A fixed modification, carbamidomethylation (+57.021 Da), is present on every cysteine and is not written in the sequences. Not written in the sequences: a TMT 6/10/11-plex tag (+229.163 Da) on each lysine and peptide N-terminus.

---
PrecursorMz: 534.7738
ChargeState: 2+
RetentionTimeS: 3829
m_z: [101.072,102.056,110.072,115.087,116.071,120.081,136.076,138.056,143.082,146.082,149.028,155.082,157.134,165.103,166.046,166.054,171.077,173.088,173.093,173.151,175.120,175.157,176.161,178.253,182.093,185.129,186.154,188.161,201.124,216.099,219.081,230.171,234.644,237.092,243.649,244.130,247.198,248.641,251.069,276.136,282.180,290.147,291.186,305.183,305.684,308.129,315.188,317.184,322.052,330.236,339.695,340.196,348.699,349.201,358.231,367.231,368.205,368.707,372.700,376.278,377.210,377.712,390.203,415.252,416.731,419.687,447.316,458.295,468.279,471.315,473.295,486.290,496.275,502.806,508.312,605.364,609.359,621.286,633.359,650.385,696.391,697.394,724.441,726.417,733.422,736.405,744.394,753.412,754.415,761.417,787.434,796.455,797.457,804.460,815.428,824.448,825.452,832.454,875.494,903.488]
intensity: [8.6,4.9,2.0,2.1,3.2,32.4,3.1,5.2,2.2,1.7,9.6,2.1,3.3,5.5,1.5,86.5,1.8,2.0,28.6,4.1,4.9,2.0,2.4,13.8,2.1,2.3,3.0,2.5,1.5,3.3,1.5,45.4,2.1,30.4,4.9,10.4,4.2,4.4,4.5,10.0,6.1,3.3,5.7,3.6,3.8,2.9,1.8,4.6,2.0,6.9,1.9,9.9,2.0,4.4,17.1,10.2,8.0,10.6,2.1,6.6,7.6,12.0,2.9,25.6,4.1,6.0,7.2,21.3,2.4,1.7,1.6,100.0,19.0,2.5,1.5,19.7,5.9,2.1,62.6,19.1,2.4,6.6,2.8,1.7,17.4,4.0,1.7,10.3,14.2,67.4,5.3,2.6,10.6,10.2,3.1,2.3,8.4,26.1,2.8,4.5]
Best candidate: QGAFQAAM[+15.9949] (confidence 0.99)
Elemental formula: C43[13C]4H74N11[15N]O14S | Calculated monoisotopic mass: 1067.5273 Da | Precursor error: +5.4 ppm | Intensity explained: 65% | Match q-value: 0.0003 | Protein match: Mycofactocin maturase MftC (Dhaf_3352, B8G2M0) | Location: 157-164 | Species: Desulfitobacterium hafniense | Termini: one end was not made by the enzyme | Order not fixed by the main ion series: none
Annotation: {"b3+": 486.290, "y1+": 166.054, "b5+": 761.417, "b4+": 633.359, "intact tag": 230.171, "Imm-F": 120.081, "y2+": 237.092, "y2-CH4SO+": 173.093, "b6+": 832.454, "b2+": 415.252, "a3+": 458.295, "a4+": 605.364, "a5+": 733.422, "b1+": 358.231, "y3-CH4SO+": 244.130, "a6+": 804.460, "internal FQ": 276.136, "Imm-Q": 101.072, "a1+": 330.236, "y1-CH4SO+": 102.056, "b7+": 903.488, "b6-NH3+": 815.428, "y3+": 308.129, "a7+": 875.494, "b3-H2O+": 468.279, "internal AA": 143.082, "internal AA-CO": 115.087, "b5-NH3+": 744.394, "y2-H2O+": 219.081}

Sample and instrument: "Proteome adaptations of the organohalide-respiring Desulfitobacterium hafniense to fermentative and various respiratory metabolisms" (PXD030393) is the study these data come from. organism=Desulfitobacterium hafniense DCB-2. Sample details: strain: DCB-2; material: cells; extract: OFF-Gel peptide fraction; fraction: 06. Digest: trypsin. Acquisition: HCD on Orbitrap Fusion Lumos.